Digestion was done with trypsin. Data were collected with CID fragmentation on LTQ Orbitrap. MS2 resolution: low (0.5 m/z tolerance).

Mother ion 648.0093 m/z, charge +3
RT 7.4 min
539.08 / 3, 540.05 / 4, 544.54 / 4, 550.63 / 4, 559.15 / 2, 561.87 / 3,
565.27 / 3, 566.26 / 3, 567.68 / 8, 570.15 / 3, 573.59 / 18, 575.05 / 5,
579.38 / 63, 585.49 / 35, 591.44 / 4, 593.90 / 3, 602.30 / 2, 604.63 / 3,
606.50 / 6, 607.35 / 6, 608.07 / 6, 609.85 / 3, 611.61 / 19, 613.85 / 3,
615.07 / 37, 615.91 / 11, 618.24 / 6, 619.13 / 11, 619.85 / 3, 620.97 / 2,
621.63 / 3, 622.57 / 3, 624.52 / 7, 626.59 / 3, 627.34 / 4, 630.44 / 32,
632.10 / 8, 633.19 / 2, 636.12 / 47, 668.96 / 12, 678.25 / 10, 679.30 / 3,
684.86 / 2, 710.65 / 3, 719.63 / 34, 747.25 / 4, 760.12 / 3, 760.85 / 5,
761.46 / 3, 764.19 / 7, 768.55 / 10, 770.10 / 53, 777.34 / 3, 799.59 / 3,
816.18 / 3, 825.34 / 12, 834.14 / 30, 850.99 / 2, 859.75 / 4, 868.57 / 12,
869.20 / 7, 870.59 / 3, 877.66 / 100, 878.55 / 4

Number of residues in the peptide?
It contains 19 residues.

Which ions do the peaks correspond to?
| m/z | ion |
|---|---|
| 591.44 | y5 |
| 678.25 | y6 +S |
| 668.96 | y13 2+ |
| 719.63 | y14 2+ +T |
| 770.10 | y15 2+ +T |
| 834.14 | y16 2+ +Q |
| 877.66 | y17 2+ +S |
| 585.49 | y17 3+ |
| 868.57 | y17-H2O 2+ |
| 679.30 | y6 isotope |

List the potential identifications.
STSQTTTSAKATVSSTQKK, probability 99%

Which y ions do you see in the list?
y5, y6, y13, y14, y15, y16 and y17.

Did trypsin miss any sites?
2: after K10 and K18.

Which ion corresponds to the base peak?
m/z 877.66: y17 2+, the last 17 residues (SQTTTSAKATVSSTQKK), charge 2+.

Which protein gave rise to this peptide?
Lipoprotein (lp_1812, F9UPF5), residues 28 to 46.